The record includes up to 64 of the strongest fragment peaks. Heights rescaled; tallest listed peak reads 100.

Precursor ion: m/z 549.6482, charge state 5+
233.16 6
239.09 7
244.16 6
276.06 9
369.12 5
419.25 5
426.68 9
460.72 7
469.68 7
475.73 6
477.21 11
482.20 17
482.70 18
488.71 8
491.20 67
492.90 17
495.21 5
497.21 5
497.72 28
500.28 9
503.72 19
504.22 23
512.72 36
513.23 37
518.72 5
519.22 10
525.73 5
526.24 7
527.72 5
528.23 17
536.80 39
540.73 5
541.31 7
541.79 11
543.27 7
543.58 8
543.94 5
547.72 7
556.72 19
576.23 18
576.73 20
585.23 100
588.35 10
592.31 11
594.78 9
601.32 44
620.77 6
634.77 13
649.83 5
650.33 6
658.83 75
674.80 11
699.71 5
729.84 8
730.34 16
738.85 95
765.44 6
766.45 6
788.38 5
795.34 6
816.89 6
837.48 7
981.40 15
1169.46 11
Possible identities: unknown
Neutral mass: 2743.205 Da

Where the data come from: The sample analysed here came from Mus musculus. Tandem mass spectra were obtained on Q Exactive Plus.